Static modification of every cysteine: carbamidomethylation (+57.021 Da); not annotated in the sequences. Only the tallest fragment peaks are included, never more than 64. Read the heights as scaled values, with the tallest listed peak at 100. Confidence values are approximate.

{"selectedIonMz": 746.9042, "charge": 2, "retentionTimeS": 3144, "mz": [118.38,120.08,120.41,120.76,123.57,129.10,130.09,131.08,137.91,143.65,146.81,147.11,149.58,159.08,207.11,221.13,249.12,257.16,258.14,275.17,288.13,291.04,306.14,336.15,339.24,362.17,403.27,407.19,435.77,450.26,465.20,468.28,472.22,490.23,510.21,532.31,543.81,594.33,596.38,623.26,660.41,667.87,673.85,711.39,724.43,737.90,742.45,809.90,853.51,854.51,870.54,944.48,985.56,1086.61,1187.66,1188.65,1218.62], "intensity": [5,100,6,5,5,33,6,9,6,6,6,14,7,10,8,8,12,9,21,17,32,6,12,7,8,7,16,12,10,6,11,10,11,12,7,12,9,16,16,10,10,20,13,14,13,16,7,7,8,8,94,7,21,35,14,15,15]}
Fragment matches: {"120.08": "immonium F", "129.10": "y1-H2O", "130.09": "y1-NH3", "131.08": "a2", "147.11": "y1", "159.08": "b2", "221.13": "internal-FT-CO", "249.12": "internal-FT", "257.16": "y2-H2O", "258.14": "y2-NH3", "275.17": "y2", "288.13": "b3-H2O", "306.14": "b3", "336.15": "internal-SFT", "339.24": "internal-PLK", "403.27": "y3", "407.19": "b4", "435.77": "y7²⁺", "465.20": "internal-FTTD", "468.28": "internal-PLKE", "490.23": "b5-H2O", "532.31": "y4", "543.81": "y9²⁺", "594.33": "y10²⁺", "596.38": "internal-PLKEK", "623.26": "b6", "660.41": "y5", "667.87": "y11²⁺", "673.85": "b12²⁺", "711.39": "y12²⁺", "724.43": "internal-PLKEKQ", "737.90": "parent-H2O²⁺", "853.51": "y7-NH3", "870.54": "y7", "944.48": "b9-NH3", "985.56": "y8", "1086.61": "y9", "1187.66": "y10", "1218.62": "b11"}
ID: ASFTTDPLKEKQK
How sure: 99%
Runners-up: none close
Modifications: none
Theoretical neutral mass: 1491.7933 Da
Precursor mass error: +0.4 ppm
Share of listed intensity explained: 85%
Precursor neutral mass: 1491.794 Da
Order not shown by the fragments: P7-L8

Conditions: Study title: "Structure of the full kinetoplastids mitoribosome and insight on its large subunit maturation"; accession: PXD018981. The study's record names Leishmania tarentolae and Trypanosoma cruzi cruzi. The proteins were cleaved with trypsin. These spectra were measured on Q Exactive.